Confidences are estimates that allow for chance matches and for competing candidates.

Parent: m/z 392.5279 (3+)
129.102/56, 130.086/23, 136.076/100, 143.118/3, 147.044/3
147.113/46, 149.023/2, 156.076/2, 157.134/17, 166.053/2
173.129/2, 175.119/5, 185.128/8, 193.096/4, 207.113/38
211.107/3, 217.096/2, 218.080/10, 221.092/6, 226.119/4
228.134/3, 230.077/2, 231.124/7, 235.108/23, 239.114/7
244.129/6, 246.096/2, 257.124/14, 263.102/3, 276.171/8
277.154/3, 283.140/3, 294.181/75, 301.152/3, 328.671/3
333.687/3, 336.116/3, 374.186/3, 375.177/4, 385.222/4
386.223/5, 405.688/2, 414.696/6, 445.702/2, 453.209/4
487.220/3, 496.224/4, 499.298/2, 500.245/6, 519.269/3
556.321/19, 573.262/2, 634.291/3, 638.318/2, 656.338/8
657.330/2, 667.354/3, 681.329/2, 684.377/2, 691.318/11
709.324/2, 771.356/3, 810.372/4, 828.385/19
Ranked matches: {"IAYGDGVDKHT": "99%"}
PTMs: none
Calculated mass: 1174.5619 Da
Mass error: +0.0 ppm
Neutral mass: 1174.562 Da
Termini: one end was not made by the enzyme
Fragment annotation: 136.076 = immonium Y, 157.134 = a2, 185.128 = b2, 230.077 = int(GDG), 239.114 = y2-H2O, 257.124 = y2, 328.671 = y6²⁺, 336.116 = int(YGD), 385.222 = y3, 405.688 = y8-H2O²⁺, 414.696 = y8²⁺, 487.220 = y9-H2O²⁺, 496.224 = y9²⁺, 500.245 = y4, 638.318 = y6-H2O, 656.338 = y6, 771.356 = y7, 810.372 = y8-H2O, 828.385 = y8

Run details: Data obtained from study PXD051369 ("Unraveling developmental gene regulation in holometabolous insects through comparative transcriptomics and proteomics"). The specimen is from Bombyx mori. Sample conditions: material: whole animal; time: egg, freshly laid (white); stage: egg. The sample was digested using trypsin. Fragment spectra were generated by HCD and measured on Orbitrap Exploris 480.